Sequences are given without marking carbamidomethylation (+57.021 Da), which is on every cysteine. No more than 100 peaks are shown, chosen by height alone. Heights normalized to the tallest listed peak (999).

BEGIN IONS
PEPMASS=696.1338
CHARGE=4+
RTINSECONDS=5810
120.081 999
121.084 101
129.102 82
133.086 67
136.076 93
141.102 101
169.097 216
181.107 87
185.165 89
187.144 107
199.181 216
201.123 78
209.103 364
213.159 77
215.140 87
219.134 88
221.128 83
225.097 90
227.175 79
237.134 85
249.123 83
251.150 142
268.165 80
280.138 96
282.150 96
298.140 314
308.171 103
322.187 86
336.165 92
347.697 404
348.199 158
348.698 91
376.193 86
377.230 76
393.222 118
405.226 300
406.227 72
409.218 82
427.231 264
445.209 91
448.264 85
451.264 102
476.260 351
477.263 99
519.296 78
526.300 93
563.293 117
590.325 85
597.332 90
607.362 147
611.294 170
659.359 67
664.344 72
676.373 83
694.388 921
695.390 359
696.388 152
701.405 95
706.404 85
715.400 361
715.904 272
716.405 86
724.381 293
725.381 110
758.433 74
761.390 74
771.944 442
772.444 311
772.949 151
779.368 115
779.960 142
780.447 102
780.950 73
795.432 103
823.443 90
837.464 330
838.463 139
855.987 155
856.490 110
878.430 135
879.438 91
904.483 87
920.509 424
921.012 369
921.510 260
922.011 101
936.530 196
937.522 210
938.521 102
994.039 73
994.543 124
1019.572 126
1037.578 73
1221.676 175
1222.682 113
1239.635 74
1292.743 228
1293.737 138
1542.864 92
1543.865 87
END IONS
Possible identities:
1) LLSHCLLVTLAAHLPAEFTPAVHASL (near certain)
Modified residues: only the fixed ones
Theoretical neutral mass: 2780.5047 Da
Mass error: +0.5 ppm
Intensity explained: 84%
Cleavages seen: 19 of 25
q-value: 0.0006
Precursor neutral mass: 2780.506 Da
Specificity: one end was not made by the enzyme
Residues whose order the peaks leave open: L10-A12, P15-A16, H23-A24, S25-L26
Peaks accounted for:
imm F 120.081
imm F 13C 121.084
internal-PA-CO 141.102
internal-PA 169.097
internal-AH-CO 181.107
internal-LV-CO 185.165
internal-TL-CO 187.144
a2+ 199.181
y2-H2O+ 201.123
internal-AH 209.103
internal-LV 213.159
internal-TL 215.140
y2+ 219.134
internal-FT-CO 221.128
internal-SH 225.097
b2+ 227.175
internal-VH 237.134
internal-FT 249.123
internal-HL 251.150
internal-PAV 268.165
internal-AAH 280.138
internal-PAE 298.140
internal-AVH 308.171
internal-AHL 322.187
y7++ 347.697
y7++ 13C 348.199
y7++ 13C2 348.698
internal-LAAH 393.222
internal-PAVH 405.226
internal-PAVH 13C 406.227
y4-H2O+ 409.218
y4+ 427.231
internal-PAEF 445.209
b4+ 451.264
internal-PAVHA 476.260
internal-PAVHA 13C 477.263
b9++ 519.296
y5+ 526.300
internal-PAVHAS 563.293
y6+ 597.332
b5+ 611.294
y7-H2O+ 676.373
y7+ 694.388
y7+ 13C 695.390
a6+ 696.388
b13-H2O++ 706.404
b13++ 715.400
b13++ 13C 715.904
b13++ 13C2 716.405
b6+ 724.381
b6+ 13C 725.381
b14++ 771.944
b14++ 13C 772.444
b14++ 13C2 772.949
y8+ 795.432
y23+++ 823.443
b7+ 837.464
b7+ 13C 838.463
b16++ 855.987
b16++ 13C 856.490
b17++ 920.509
b17++ 13C 921.012
b17++ 13C2 921.510
b17++ 13C3 922.011
b8+ 936.530
b18++ 994.039
b18++ 13C 994.543
b9-H2O+ 1019.572
b9+ 1037.578
y12+ 1239.635
b12+ 1292.743
b12+ 13C 1293.737
b14+ 1542.864
b14+ 13C 1543.865

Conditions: The sample material stems from Homo sapiens. Conditions of this sample: material: subcutaneous abdominal adipose tissue; clinical group: morbid obesity; time: baseline (at surgery). Enzyme used for proteolysis: trypsin. Instrument: Q Exactive HF; fragmentation: HCD.